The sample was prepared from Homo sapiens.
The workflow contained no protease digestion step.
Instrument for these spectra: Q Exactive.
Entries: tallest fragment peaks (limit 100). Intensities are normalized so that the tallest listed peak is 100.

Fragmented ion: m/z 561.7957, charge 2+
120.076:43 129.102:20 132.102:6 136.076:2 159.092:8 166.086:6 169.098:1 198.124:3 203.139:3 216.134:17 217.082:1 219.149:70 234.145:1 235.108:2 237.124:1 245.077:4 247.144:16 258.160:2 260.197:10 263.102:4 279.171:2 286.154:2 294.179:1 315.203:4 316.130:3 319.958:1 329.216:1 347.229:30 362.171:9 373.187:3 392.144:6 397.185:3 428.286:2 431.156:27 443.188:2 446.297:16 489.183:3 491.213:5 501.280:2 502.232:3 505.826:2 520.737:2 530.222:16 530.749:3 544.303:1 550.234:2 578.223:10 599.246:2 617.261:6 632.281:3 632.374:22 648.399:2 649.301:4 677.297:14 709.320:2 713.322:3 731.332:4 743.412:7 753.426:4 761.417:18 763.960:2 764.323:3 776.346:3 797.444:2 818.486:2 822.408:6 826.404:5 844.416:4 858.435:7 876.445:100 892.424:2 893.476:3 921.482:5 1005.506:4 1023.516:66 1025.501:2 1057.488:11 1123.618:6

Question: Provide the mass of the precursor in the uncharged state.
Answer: Applying (m/z − 1.00728) × 2 yields 1121.577 Da.

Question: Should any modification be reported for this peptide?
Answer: No reportable modification.

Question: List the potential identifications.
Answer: VFDEWVSKL
How sure: 0.99
Other possibilities: n/a

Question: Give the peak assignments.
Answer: 876.445 (y7) | 219.149 (a2) | 1023.516 (y8) | 347.229 (y3) | 431.156 (internal-DEW) | 632.374 (y5) | 761.417 (y6) | 216.134 (internal-SK) | 247.144 (b2) | 530.222 (internal-DEWV) | 446.297 (y4) | 677.297 (b5) | 260.197 (y2) | 578.223 (internal-FDEW) | 362.171 (b3) | 159.092 (W immonium) | 858.435 (y7-18) | 743.412 (y6-18) | 132.102 (y1) | 392.144 (internal-FDE) | 491.213 (b4) | 1005.506 (y8-18) | 649.301 (a5) | 263.102 (internal-FD) | 315.203 (internal-VSK) | 245.077 (internal-DE) | 373.187 (internal-WVS) | 502.232 (internal-EWVS) | 198.124 (internal-SK-18) | 316.130 (internal-EW) | 258.160 (internal-WV-28) | 428.286 (y4-18) | 286.154 (internal-WV) | 501.280 (internal-WVSK) | 235.108 (internal-FD-28) | 329.216 (y3-18) | 217.082 (internal-DE-28)

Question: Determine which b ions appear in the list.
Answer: b2, b3, b4 and b5.

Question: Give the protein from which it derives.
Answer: Oxysterol-binding protein-related protein 3 (OSBPL3, Q9H4L5), residues 133 to 141.

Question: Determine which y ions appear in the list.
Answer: y1, y2, y3, y4, y5, y6, y7 and y8.

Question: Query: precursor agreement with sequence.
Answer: Theoretical m/z 561.7951; mass error +1.0 ppm.